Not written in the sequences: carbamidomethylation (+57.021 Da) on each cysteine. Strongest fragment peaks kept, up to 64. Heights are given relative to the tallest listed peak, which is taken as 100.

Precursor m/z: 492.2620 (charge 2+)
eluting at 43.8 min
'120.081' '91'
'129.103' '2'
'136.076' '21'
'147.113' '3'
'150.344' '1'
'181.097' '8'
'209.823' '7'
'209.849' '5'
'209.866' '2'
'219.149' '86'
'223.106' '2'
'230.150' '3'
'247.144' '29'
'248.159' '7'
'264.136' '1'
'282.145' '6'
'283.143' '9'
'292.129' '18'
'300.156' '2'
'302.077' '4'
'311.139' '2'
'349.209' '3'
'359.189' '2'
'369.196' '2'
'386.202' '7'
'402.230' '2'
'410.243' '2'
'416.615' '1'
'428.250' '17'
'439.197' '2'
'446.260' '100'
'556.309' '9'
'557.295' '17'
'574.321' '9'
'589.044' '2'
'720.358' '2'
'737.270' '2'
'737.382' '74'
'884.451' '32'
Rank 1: VFYQPTTK (99%)
Mods: none; Molecular formula: C47H70N10O13; Monoisotopic mass: 982.5124 Da; Error: -3.0 ppm; Explained intensity: 92%; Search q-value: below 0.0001; Protein: DNA-directed RNA polymerase subunit epsilon (rpoY, A0A3Q8C9W8); Position in protein: 5-12; Species: Liquorilactobacillus hordei; Order taken from the database: none
Explained peaks: y4 (446.260) | immonium F (120.081) | a2 (219.149) | y6 (737.382) | y7 (884.451) | b2 (247.144) | immonium Y (136.076) | internal YQ (292.129) | y5-NH3 (557.295) | y4-H2O (428.250) | internal FY-CO (283.143) | y5 (574.321) | y5-H2O (556.309) | y2 (248.159) | internal PTT-H2O (282.145) | y2-H2O (230.150) | y3 (349.209) | y1 (147.113) | internal PTT (300.156) | internal FY (311.139) | internal FYQ (439.197) | y6++ (369.196) | y6-NH3 (720.358) | y1-H2O (129.103) | internal YQ-CO (264.136)

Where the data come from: Experimental condition: organism: Liquorilactobacillus hordei; strain: TMW 1.1822; material: whole culture cells; treatment: none (single culture); time: 10 hour; medium: water kefir medium. Digestion of the proteins employed trypsin. The mass spectrometer used was Q Exactive HF, with HCD as the fragmentation method.